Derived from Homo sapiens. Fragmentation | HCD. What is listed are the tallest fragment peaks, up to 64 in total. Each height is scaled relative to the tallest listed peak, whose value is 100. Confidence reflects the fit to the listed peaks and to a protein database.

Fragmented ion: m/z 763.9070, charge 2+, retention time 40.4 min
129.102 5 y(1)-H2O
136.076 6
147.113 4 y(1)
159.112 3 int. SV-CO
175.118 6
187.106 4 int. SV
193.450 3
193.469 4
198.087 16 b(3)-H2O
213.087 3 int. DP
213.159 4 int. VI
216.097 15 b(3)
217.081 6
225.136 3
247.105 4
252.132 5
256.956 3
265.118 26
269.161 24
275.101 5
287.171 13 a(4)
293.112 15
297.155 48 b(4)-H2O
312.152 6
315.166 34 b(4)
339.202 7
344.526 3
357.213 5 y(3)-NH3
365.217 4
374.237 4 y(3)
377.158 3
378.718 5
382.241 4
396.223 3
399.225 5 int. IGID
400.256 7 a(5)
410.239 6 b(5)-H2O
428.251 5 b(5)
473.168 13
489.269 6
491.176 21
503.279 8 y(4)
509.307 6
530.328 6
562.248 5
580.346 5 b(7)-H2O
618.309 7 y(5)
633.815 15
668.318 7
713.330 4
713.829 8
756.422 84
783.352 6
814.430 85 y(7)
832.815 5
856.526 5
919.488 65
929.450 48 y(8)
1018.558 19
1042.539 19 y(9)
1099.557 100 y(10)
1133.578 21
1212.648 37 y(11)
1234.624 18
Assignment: GASVIGIDPVDENIK
ID confidence: 0.99
Molecular formula: C66H111N17O24
Precursor mass error: +0.4 ppm
Intensity explained: 52%
Cleavages seen: 10 of 14
Measured neutral mass: 1525.799 Da